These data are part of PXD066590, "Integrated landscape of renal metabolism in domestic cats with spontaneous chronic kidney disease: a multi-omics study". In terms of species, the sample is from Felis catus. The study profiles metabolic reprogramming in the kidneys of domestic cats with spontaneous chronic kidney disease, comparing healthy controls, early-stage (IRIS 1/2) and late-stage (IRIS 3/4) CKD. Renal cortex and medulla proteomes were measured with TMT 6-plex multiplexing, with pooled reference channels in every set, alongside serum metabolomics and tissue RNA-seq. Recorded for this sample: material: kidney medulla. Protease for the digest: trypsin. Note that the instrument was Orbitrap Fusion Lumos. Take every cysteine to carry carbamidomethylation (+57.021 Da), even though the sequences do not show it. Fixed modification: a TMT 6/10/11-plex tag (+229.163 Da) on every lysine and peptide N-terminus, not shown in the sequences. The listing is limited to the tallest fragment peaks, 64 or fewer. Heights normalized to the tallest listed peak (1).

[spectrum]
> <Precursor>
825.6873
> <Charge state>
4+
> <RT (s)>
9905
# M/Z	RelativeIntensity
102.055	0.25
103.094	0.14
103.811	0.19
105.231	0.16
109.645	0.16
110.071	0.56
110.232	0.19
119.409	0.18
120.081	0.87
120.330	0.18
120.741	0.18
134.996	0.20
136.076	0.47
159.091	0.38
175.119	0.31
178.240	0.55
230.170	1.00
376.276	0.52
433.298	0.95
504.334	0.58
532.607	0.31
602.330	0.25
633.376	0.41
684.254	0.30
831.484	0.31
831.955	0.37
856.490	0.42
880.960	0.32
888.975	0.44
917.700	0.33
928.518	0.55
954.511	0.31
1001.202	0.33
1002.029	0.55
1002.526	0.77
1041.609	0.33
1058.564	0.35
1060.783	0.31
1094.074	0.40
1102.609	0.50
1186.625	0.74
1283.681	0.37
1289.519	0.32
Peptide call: IDDLLELYMGIRDPELATTMFEAGK
Probability: 90%
Other contenders: nothing close
Modifications: only the fixed ones; Formula: C142[13C]8H241N31[15N]2O45S2; Backbone bonds with an ion: 11 of 24; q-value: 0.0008; Protein's organism: Felis catus; Observed mass: 3298.720 Da; Order taken from the database: I1-E6, Y8-G10, I11-D13, P14-E15, T18-F21
What each peak is:
102.06	imm(E)
120.08	imm(F)
136.08	imm(Y)
230.17	intact tag
376.28	y1
433.30	y2
504.33	y3
633.38	y4
888.98	b13++
928.52	b6
954.51	y15++
1002.03	b15++
1002.53	b15++ isotope
1041.61	b7
1058.56	b16++
1094.07	b17++
1186.63	y19++